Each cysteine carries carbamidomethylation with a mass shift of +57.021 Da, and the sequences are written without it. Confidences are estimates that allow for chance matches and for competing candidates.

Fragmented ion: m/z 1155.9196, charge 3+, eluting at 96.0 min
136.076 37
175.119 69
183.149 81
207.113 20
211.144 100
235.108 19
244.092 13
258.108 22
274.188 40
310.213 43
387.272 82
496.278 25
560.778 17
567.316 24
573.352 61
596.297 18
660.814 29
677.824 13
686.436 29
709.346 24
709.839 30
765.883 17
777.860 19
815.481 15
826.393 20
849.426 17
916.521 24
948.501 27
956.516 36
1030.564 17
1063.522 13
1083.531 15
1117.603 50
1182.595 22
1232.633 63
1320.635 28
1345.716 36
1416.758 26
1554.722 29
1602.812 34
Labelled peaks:
immonium Y 136.076
y1 175.119
int PL-CO 183.149
a2 207.113
int PL 211.144
b2 235.108
int DGA 244.092
int GAE 258.108
y2 274.188
int PLV 310.213
y3 387.272
int PLVGE 496.278
int PLVGEA 567.316
y4 573.352
b12 2+ 677.824
y5 686.436
b14 2+ 777.860
y6 815.481
b15 2+ 826.393
y7 916.521
y17 2+ 956.516
y8 1030.564
b9 1083.531
y9 1117.603
b10 1182.595
y10 1232.633
y11 1345.716
y12 1416.758
b14 1554.722
y14 1602.812
Proposed sequence: YAPPEHFQLVDGAEPLVGEALDSNTELWLVR [0.99]
Molecular formula: C158H237N39O49
Monoisotopic mass: 3464.7252 Da
Precursor error: +3.4 ppm
Intensity explained: 83%
Cleavages seen: 19 of 30
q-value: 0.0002
Protein: Uncharacterized protein (AXG93_1712s1140, A0A176W166)
Location: 36-66
Organism: Marchantia polymorpha
Residues the ladder does not order: Y1-A2, P3-L9, D11-G12, A13-E14, L16-V17, G18-E19

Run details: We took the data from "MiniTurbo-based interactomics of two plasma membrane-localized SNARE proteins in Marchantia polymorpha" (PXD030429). Species sampled: Marchantia polymorpha. The protein sample was treated with trypsin for digestion. Acquisition: HCD on Q Exactive.